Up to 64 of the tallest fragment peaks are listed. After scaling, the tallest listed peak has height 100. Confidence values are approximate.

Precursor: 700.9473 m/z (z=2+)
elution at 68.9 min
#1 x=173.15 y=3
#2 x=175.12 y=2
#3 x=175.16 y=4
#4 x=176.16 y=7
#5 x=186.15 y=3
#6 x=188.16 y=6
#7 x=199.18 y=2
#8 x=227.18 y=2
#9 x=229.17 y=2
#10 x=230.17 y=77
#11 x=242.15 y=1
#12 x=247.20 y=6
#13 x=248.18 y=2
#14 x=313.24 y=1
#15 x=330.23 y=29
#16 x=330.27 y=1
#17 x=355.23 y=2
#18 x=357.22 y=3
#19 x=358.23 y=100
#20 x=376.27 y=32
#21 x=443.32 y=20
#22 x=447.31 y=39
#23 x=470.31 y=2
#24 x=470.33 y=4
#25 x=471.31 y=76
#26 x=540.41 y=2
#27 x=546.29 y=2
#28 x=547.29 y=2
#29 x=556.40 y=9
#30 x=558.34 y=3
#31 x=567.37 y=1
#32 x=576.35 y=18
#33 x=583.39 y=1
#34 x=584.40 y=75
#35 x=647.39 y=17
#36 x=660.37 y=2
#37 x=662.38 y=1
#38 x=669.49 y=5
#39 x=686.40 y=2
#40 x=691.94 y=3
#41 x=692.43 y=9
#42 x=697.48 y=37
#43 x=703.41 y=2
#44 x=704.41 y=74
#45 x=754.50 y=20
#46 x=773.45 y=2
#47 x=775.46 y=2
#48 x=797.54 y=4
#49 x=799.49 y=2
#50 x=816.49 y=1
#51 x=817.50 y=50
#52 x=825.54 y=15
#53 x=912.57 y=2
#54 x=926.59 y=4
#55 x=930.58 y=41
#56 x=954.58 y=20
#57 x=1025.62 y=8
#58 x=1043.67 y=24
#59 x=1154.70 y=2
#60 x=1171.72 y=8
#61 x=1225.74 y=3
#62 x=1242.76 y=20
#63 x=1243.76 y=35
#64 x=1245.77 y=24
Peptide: (+229.16)-QILLGAEAK(+229.16)
Reliability: 99%
Calculated mass: 1399.8804 Da | Backbone bonds with an ion: 8 of 8 | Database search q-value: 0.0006 | Protein's organism: Drosophila melanogaster | Measured neutral mass: 1399.880 Da | Residues the ladder does not order: none
Ions assigned:
  199.18 IL-CO internal
  227.18 IL internal
  230.17 intact tag
  242.15 LGA internal
  330.23 a1
  355.23 LLGA internal
  358.23 b1
  376.27 y1
  443.32 a2
  447.31 y2
  471.31 b2
  556.40 a3
  558.34 y3-H2O
  567.37 b3-NH3
  576.35 y3
  584.40 b3
  647.39 y4
  669.49 a4
  686.40 y5-H2O
  691.94 precursor-H2O²⁺
  692.43 precursor-NH3²⁺
  697.48 b4
  704.41 y5
  754.50 b5
  797.54 a6
  799.49 y6-H2O
  817.50 y6
  825.54 b6
  912.57 y7-H2O
  926.59 a7
  930.58 y7
  954.58 b7
  1025.62 b8
  1043.67 y8

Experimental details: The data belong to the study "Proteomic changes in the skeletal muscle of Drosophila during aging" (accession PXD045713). The specimen is from Drosophila melanogaster. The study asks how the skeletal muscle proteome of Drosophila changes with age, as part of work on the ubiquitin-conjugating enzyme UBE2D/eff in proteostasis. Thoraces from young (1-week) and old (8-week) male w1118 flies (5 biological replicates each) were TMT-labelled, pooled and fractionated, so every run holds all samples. Digested with trypsin. Acquired on Orbitrap Fusion with HCD.